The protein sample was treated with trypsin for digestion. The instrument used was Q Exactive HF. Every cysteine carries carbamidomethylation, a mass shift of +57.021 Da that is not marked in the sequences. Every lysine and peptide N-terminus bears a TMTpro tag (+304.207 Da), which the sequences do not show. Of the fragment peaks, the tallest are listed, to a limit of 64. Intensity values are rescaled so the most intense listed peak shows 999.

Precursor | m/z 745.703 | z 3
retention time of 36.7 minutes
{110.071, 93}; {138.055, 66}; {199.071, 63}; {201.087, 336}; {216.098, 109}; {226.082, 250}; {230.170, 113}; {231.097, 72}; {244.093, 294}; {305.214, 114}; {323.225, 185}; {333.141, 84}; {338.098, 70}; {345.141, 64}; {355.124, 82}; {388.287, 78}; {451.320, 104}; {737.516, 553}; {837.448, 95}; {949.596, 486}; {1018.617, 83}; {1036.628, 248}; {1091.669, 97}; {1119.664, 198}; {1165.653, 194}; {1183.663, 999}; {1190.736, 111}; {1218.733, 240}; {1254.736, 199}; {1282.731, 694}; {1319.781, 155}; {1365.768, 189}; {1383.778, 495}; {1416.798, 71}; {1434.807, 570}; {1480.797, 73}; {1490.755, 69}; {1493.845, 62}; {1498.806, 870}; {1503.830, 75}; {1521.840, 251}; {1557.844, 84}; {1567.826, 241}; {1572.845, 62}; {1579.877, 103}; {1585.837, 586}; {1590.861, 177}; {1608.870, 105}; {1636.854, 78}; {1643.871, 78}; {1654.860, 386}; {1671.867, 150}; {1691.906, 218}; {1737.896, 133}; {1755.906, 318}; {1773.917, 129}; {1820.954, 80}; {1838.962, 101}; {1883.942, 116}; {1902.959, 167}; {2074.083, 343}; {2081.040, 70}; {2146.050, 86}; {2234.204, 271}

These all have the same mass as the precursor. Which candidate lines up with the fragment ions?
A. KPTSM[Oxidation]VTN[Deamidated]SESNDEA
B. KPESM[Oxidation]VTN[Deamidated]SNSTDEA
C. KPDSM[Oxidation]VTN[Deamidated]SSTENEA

Final answer: C, KPDSM[Oxidation]VTN[Deamidated]SSTENEA. The number of matched b and y ions is 2 for A, 2 for B and 12 for C.

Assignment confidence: 98%
Ions assigned: y3 333.141, b1 737.516, b3 949.596, b4 1036.628, b5 1183.663, b6 1282.731, b7 1383.778, b8 1498.806, b9 1585.837, b11 1773.917, b12 1902.959, b14 2146.050, y2-H2O 201.087, b4-H2O 1018.617, b5-CH4SO 1119.664, b5-H2O 1165.653, b6-CH4SO 1218.733, b7-CH4SO 1319.781, b7-H2O 1365.768, b8-CH4SO 1434.807, b8-H2O 1480.797, b9-CH4SO 1521.840, b9-H2O 1567.826, b10-CH4SO 1608.870, b10-H2O 1654.860, b11-H2O 1755.906, b12-CH4SO 1838.962, a6 1254.736, a9 1557.844, int. EN-CO 216.098, int. EN-H2O 226.082, int. TE 231.097, int. EN 244.093, int. TEN 345.141, cleaved tag 305.214